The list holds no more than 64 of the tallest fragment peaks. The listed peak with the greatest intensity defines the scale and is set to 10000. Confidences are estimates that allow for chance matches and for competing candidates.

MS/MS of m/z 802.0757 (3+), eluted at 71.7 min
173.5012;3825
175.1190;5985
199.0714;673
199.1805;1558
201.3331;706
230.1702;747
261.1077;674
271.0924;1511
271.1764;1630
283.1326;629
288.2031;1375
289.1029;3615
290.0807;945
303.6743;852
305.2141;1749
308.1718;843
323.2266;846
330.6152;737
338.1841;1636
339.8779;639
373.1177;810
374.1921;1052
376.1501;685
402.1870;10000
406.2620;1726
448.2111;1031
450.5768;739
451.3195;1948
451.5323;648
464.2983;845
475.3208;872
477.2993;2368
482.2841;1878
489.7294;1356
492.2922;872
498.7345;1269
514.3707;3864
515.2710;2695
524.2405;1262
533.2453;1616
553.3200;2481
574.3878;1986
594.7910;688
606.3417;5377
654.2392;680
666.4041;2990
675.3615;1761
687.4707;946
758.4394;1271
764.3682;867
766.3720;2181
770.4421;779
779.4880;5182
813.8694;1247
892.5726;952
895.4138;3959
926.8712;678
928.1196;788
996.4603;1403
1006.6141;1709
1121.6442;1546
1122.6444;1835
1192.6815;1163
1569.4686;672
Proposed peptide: (tmtpro)-TAEC(cam)ETSEADNILLAGHLR
How sure: 99%
Calculated mass: 2403.2025 Da
Error: +1.2 ppm
Cleavages seen: 16 of 18
Neutral mass: 2403.205 Da
Order taken from the database: S7-E8, G16-H17
Labelled peaks:
* 175.1190 = y1
* 271.1764 = y2-NH3
* 288.2031 = y2
* 305.2141 = whole tag
* 308.1718 = GHL internal
* 406.2620 = b1
* 477.2993 = b2
* 482.2841 = y4
* 553.3200 = y5
* 606.3417 = b3
* 666.4041 = y6
* 766.3720 = b4
* 779.4880 = y7
* 892.5726 = y8
* 895.4138 = b5
* 996.4603 = b6
* 1006.6141 = y9
* 1121.6442 = y10
* 1122.6444 = y10 iso1
* 1192.6815 = y11

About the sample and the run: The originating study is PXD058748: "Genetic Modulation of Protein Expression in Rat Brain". Organism(s): Rattus norvegicus. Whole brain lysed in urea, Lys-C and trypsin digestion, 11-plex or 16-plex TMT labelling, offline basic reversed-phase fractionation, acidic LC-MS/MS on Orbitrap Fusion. Recorded for this sample: material: whole brain. The proteins had been digested by trypsin. Setup: Orbitrap Fusion, HCD.